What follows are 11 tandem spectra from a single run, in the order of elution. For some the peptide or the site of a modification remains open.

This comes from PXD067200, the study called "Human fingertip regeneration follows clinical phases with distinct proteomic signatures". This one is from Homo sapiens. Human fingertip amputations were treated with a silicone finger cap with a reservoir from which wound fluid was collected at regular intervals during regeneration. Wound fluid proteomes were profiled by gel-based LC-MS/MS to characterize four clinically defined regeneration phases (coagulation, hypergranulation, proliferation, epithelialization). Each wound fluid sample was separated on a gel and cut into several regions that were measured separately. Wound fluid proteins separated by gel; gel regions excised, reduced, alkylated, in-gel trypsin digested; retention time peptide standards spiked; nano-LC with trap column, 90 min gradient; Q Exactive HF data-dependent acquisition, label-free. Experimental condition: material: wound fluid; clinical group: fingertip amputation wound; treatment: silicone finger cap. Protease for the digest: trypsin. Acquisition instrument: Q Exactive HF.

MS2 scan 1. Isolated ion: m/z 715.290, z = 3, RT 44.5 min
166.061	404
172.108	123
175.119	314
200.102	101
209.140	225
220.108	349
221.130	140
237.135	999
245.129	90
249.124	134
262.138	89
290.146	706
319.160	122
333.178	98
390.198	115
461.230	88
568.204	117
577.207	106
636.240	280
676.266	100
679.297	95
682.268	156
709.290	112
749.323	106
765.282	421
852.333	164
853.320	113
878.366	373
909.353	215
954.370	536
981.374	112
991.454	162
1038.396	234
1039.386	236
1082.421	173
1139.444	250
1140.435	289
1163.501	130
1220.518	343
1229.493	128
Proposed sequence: VHTEC[Carbamidomethyl]C[Carbamidomethyl]H[Carbamidomethyl]GDLLEC[Carbamidomethyl]ADDR (prob. 40%); VHTEC[Carbamidomethyl]C[Carbamidomethyl]HGD[Carbamidomethyl]LLEC[Carbamidomethyl]ADDR (prob. 30%)
Localization is not certain.
Observed mass: 2142.848 Da
Labelled peaks (first sequence): 175.12 [y1], 209.14 [a2], 237.14 [b2], 290.15 [y2], 568.20 [b9-H2O 2+], 577.21 [b9 2+], 636.24 [y5], 679.30 [y11 2+], 682.27 [y16 3+], 709.29 [p-H2O 3+], 765.28 [y6], 878.37 [y7], 954.37 [y15 2+], 981.37 [b7], 991.45 [y8], 1038.40 [b8], 1163.50 [y10]

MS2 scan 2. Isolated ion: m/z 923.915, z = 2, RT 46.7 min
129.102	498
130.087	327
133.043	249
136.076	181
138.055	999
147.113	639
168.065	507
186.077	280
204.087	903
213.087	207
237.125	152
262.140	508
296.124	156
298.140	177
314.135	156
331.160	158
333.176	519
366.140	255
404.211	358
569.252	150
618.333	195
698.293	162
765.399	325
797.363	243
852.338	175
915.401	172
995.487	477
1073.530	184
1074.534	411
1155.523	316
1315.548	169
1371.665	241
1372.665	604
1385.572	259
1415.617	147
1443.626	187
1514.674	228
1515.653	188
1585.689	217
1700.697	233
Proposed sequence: RYK[Formyl]AAFTEC[Carbamidomethyl]C[Carbamidomethyl]QAADK (prob. 90%)
Modifications: formylation on K3, carbamidomethylation on C9 and carbamidomethylation on C10 | Intensity explained: 50% | Cleavages seen: 9 of 14 | Observed mass: 1845.815 Da
Labelled peaks: 129.10 [y1-H2O], 130.09 [y1-NH3], 133.04 [imm C(cam)], 136.08 [imm Y], 147.11 [y1], 262.14 [y2], 333.18 [y3], 404.21 [y4], 569.25 [b9-H2O 2+], 618.33 [b5], 765.40 [b6], 852.34 [y7], 915.40 [p-NH3 2+], 995.49 [b8], 1155.52 [b9], 1315.55 [b10], 1415.62 [a11], 1443.63 [b11], 1514.67 [b12], 1585.69 [b13], 1700.70 [b14]

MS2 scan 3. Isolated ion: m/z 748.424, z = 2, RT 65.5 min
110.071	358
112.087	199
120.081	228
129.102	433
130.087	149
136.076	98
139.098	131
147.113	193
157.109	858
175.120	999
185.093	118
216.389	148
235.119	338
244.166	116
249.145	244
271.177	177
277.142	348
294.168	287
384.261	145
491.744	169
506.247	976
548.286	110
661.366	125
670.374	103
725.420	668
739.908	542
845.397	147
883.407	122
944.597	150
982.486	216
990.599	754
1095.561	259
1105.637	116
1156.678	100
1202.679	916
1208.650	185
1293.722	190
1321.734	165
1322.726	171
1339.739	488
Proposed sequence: RHPDYS[Formyl]VVLLLR (prob. 85%)
Modifications: formylation on S6 | Intensity explained: 75% | Cleavages seen: 9 of 11 | Observed mass: 1494.833 Da
Labelled peaks: 110.07 [imm H], 112.09 [imm R-NH3], 136.08 [imm Y], 157.11 [y1-H2O], 175.12 [y1], 235.12 [internal-HP], 271.18 [y2-NH3], 277.14 [b2-NH3], 294.17 [b2], 384.26 [y3-NH3], 491.74 [b8 2+], 506.25 [b4], 548.29 [b9 2+], 661.37 [b11 2+], 670.37 [y11 2+], 739.91 [p-NH3 2+], 883.41 [b7], 982.49 [b8], 990.60 [y8], 1095.56 [b9], 1105.64 [y9], 1202.68 [y10], 1208.65 [b10], 1321.73 [b11], 1322.73 [y11-NH3], 1339.74 [y11]

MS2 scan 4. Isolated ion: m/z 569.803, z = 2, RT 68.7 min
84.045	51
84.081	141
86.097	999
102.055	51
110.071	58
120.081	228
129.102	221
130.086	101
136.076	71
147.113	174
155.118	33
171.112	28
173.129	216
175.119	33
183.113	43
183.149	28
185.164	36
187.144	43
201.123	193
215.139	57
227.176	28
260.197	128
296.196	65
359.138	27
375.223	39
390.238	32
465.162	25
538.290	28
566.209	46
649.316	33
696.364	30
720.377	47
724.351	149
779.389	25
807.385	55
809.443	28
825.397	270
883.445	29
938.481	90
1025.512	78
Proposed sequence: LSITGT[Formyl]YDLK (prob. 85%)
Modifications: formylation on T6 | Intensity explained: 79% | Cleavages seen: 8 of 9 | Observed mass: 1137.591 Da
Labelled peaks: 84.08 [imm K-NH3], 86.10 [imm L/I], 129.10 [y1-H2O], 130.09 [y1-NH3], 136.08 [imm Y], 147.11 [y1], 173.13 [a2], 183.11 [b2-H2O], 187.14 [internal-IT-CO], 201.12 [b2], 215.14 [internal-IT], 260.20 [y2], 296.20 [b3-H2O], 375.22 [y3], 465.16 [internal-GT[Formyl]YD], 538.29 [y4], 649.32 [y5-H2O], 724.35 [y6], 807.39 [y7-H2O], 825.40 [y7], 938.48 [y8], 1025.51 [y9]

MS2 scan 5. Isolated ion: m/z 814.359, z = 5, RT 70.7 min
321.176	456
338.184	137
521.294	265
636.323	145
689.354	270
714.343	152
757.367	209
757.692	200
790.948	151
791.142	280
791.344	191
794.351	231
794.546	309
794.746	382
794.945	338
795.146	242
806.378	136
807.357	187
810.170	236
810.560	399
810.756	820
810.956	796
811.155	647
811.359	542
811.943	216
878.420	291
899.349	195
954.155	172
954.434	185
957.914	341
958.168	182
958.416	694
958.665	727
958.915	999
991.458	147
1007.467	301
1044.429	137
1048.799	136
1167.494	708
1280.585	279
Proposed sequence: VHTEC[Carbamidomethyl]C[Carbamidomethyl]HGDLLEC[Carbamidomethyl]ADDRADLAK[Carboxymethyl]YIC[Carbamidomethyl]ENQDSISSK (prob. 35%)
Observed mass: 4066.759 Da
Labelled peaks: 321.18 [y3], 338.18 [b3], 521.29 [y5], 636.32 [y6], 757.69 [y19 3+], 794.55 [y33 5+], 794.75 [y33 5+ 13C], 794.95 [y33 5+ 13C2], 795.15 [y33 5+ 13C3], 806.38 [y13-H2O 2+], 810.76 [p-H2O 5+], 810.96 [p-NH3 5+], 811.16 [p-NH3 5+ 13C], 811.36 [p-NH3 5+ 13C2], 878.42 [y8], 899.35 [b15 2+], 991.46 [y25 3+], 1007.47 [y9], 1048.80 [y27 3+], 1167.49 [y10], 1280.59 [y11]

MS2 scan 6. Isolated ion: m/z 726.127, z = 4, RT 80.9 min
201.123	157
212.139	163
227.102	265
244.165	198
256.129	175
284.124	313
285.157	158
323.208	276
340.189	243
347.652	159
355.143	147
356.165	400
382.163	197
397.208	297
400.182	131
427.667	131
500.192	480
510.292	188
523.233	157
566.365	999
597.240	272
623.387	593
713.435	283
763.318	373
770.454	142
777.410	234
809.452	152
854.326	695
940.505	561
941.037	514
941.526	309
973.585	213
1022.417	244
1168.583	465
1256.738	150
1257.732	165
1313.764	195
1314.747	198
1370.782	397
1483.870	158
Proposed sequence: THTC[Carbamidomethyl]PPC[Carbamidomethyl]PAPE[Carbamidomethyl]LLGGPSVFLFPPKPK (prob. 70%)
Observed mass: 2900.479 Da
Labelled peaks: 244.17 [y2], 256.13 [internal-PE[Carbamidomethyl]-CO], 284.12 [internal-PE[Carbamidomethyl]], 323.21 [internal-PPK], 347.65 [b6 2+], 355.14 [internal-C[Carbamidomethyl]PP], 397.21 [internal-PE[Carbamidomethyl]L], 427.67 [b7 2+], 500.19 [b4], 510.29 [internal-PE[Carbamidomethyl]LL], 523.23 [internal-PPC[Carbamidomethyl]PA], 566.37 [y5], 597.24 [b5], 713.44 [y6], 854.33 [b7], 973.59 [y8], 1022.42 [b9], 1256.74 [y11], 1257.73 [y11 13C], 1313.76 [y12], 1370.78 [y13], 1483.87 [y14]

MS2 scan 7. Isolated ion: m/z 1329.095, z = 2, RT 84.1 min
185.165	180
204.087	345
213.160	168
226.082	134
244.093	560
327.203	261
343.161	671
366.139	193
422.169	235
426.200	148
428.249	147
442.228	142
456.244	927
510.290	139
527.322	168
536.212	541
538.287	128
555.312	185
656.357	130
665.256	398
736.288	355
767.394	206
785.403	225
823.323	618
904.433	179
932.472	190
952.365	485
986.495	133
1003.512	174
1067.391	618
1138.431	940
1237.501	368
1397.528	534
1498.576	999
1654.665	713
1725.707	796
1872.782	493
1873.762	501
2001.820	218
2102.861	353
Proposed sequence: LVNEVTEFAK[Formyl]TC[Carbamidomethyl]VADESAENC[Carbamidomethyl]DK (prob. 90%)
Modifications: formylation on K10, carbamidomethylation on C12 and carbamidomethylation on C21 | Intensity explained: 89% | Cleavages seen: 19 of 22 | Observed mass: 2656.175 Da
Labelled peaks: 185.17 [a2], 213.16 [b2], 226.08 [internal-NE-H2O], 244.09 [internal-NE], 327.20 [b3], 343.16 [internal-VNE], 422.17 [y3], 428.25 [a4], 442.23 [internal-VNEV], 456.24 [b4], 527.32 [a5], 536.21 [y4], 538.29 [b5-NH3], 555.31 [b5], 656.36 [b6], 665.26 [y5], 736.29 [y6], 767.39 [b7-H2O], 785.40 [b7], 823.32 [y7], 932.47 [b8], 952.37 [y8], 1003.51 [b9], 1067.39 [y9], 1138.43 [y10], 1237.50 [y11], 1397.53 [y12], 1498.58 [y13], 1654.67 [y14], 1725.71 [y15], 1872.78 [y16], 2001.82 [y17], 2102.86 [y18]

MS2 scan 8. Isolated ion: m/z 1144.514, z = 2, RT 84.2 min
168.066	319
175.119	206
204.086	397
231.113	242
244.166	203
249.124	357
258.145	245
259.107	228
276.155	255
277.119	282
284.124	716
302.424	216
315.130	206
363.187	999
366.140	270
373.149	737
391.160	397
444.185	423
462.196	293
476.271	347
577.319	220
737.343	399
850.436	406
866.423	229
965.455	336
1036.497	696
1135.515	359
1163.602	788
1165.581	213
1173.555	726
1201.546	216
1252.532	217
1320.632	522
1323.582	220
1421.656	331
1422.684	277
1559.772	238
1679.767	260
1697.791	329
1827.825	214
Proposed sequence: EFNAET[Formyl]FTFHADIC[Carbamidomethyl]TLSEK (prob. 80%); EFNAETFT[Formyl]FHADIC[Carbamidomethyl]TLSEK (prob. 5%)
Localization is not certain.
Observed mass: 2287.013 Da
Labelled peaks (first sequence): 249.12 [a2], 258.15 [y2-H2O], 259.11 [b2-H2O], 276.16 [y2], 277.12 [b2], 315.13 [internal-NAE], 363.19 [y3], 373.15 [b3-H2O], 391.16 [b3], 444.19 [b4-H2O], 462.20 [b4], 476.27 [y4], 577.32 [y5], 737.34 [y6], 850.44 [y7], 965.46 [y8], 1036.50 [y9], 1135.52 [p-H2O 2+], 1173.56 [y10], 1252.53 [b10], 1320.63 [y11], 1323.58 [b11], 1421.66 [y12], 1679.77 [y14-H2O], 1697.79 [y14]

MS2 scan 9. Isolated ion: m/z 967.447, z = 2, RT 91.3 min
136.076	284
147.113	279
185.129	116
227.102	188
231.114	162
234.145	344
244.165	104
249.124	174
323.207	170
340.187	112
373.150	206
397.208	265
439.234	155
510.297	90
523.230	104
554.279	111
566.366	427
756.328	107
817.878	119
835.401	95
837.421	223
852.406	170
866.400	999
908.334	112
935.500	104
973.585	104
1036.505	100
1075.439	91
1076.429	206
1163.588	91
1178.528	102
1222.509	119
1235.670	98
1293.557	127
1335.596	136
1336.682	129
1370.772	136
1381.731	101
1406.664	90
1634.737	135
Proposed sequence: TTPPMLDSDGS[Formyl]FFLYSK (prob. 45%); TTPPMLDS[Formyl]DGSFFLYSK (prob. 40%)
Localization is not certain.
Observed mass: 1932.879 Da
Labelled peaks (first sequence): 136.08 [imm Y], 147.11 [y1], 234.15 [y2], 397.21 [b4], 439.23 [internal-PPML], 510.30 [y4], 817.88 [y14 2+], 866.40 [y15 2+], 1178.53 [y10], 1293.56 [y11], 1406.66 [y12], 1634.74 [y14]

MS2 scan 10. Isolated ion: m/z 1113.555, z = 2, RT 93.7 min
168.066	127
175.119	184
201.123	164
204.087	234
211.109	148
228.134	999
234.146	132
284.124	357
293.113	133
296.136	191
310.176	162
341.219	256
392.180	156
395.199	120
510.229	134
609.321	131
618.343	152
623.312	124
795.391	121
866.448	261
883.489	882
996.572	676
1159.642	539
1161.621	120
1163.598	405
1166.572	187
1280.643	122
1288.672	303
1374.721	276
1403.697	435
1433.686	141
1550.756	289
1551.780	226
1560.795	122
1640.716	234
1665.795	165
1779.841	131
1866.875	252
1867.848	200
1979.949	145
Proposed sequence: unknown
Observed mass: 2225.095 Da

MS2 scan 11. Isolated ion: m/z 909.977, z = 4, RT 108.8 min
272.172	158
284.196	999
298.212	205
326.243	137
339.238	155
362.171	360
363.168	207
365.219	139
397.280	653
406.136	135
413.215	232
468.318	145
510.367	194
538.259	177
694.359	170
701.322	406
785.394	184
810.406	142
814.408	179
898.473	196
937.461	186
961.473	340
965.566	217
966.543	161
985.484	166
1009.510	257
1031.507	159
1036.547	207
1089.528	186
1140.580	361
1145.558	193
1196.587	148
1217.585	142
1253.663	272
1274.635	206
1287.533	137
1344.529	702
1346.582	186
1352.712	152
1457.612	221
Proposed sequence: ALVLIAFAQYLQQC[Carbamidomethyl]PFEDH[Oxidation]VKLVNEVTEFAK (prob. 25%); ALVLIAFAQYLQQC[Carbamidomethyl]P[Oxidation]FEDHVKLVNEVTEFAK (prob. 15%)
Localization is not certain.
Observed mass: 3635.879 Da
Labelled peaks (first sequence): 284.20 [b3], 298.21 [internal-LIA], 326.24 [internal-LVL], 363.17 [internal-AQY], 365.22 [y3], 397.28 [b4], 510.37 [b5], 937.46 [y8], 1009.51 [y17 2+], 1089.53 [y18 2+], 1140.58 [b29 3+], 1217.59 [y20 2+]